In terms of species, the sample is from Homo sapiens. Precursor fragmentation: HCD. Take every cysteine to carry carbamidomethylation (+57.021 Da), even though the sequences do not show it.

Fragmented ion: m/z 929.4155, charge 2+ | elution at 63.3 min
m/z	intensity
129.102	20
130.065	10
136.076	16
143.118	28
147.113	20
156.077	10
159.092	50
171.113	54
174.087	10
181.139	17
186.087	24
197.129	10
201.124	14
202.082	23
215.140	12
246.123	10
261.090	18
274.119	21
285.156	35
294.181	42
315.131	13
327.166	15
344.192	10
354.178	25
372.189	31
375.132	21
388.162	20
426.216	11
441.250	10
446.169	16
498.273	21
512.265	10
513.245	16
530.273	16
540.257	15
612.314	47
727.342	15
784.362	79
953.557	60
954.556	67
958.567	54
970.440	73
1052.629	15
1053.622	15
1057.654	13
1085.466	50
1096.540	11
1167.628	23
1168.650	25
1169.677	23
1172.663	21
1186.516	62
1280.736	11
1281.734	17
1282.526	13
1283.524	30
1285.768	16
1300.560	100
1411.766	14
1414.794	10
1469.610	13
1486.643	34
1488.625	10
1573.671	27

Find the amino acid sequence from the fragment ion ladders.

Neutral precursor mass: 1856.816 Da, from m/z 929.4155 at charge 2+.

y ladder, starting at 19.018 for water plus a proton, read from the C-terminus:
y1 147.113: +128.095 = K
y2 294.181: +147.068 = F
y3 441.250: +147.069 = F
y4 498.273: +57.023 = G
y5 612.314: +114.041 = N
y6 727.342: +115.028 = D
y7 784.362: +57.020 = G
y8 970.440: +186.078 = W
y9 1085.466: +115.026 = D
y10 1186.516: +101.050 = T
y11 1300.560: +114.044 = N
y12 1486.643: +186.083 = W
y13 1573.671: +87.028 = S
Intact peptide (MH+) less the final y ion: 284.15 = a gap that could be Q + R

b series, reading in from the N-terminus, initial value a proton (1.007):
b2 171.113: +170.106 = a gap that could be A + V, or G + L/I
b3 285.156: +114.043 = N
b4 372.189: +87.033 = S

Result: [170.106 Da]NSWNTDWGDNGFFK, incomplete where a mass is shown.

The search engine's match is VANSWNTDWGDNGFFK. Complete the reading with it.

VA accounts for the 170.106 gap (calc. 170.106).
Calculated mass 1856.812 Da; observed 1856.816 Da.

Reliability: very high
What each peak is: 129.10 = y1-H2O | 143.12 = a2 | 147.11 = y1 | 159.09 = imm. W | 171.11 = b2 | 174.09 = internal-NS-CO | 186.09 = internal-AN | 202.08 = internal-NS | 246.12 = internal-SW-CO | 274.12 = internal-SW | 285.16 = b3 | 294.18 = y2 | 344.19 = a4 | 354.18 = b4-H2O | 372.19 = b4 | 388.16 = internal-NSW | 441.25 = y3 | 498.27 = y4 | 540.26 = b5-H2O | 612.31 = y5 | 727.34 = y6 | 784.36 = y7 | 970.44 = y8 | 1085.47 = y9 | 1186.52 = y10 | 1283.52 = y11-NH3 | 1300.56 = y11 | 1469.61 = y12-NH3 | 1486.64 = y12 | 1573.67 = y13